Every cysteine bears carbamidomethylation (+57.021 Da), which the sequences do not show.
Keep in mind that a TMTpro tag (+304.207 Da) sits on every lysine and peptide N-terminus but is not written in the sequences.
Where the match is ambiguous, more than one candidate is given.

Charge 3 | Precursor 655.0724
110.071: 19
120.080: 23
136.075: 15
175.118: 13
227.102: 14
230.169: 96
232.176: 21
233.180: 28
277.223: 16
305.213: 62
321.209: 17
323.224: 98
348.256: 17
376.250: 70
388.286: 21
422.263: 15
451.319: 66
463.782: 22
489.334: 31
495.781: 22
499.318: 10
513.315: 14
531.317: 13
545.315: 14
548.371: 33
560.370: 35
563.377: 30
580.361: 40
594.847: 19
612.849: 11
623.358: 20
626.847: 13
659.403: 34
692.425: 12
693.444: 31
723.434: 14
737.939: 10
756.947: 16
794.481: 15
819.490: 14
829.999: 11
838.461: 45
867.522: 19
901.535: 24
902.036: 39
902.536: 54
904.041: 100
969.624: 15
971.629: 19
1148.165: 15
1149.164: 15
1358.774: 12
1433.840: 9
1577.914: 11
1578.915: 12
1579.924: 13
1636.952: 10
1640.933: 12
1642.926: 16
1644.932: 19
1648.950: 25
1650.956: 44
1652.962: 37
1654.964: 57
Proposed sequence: ALAYDKLEK [0.99]
Modifications: only the fixed ones
Theoretical neutral mass: 1962.1971 Da
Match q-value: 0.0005
Protein match: Myosin-10 (MYH10, P35580)
Position in protein: 1412-1420
Measured neutral mass: 1962.195 Da
Peak assignments: y1 (451.319); y2 (580.361); y3 (693.444); y4²⁺ (563.377); y7²⁺ (737.939); y8²⁺ (794.481); b1 (376.250); b2 (489.334); b3 (560.370); b4 (723.434); b5 (838.461); b7²⁺ (692.425); b8²⁺ (756.947); a1 (348.256); immonium Y (136.075); intact tag (305.213)

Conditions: Sample: Homo sapiens. Cleavage enzyme: trypsin. For these measurements the instrument was Orbitrap Exploris 480 and fragmentation was done by HCD.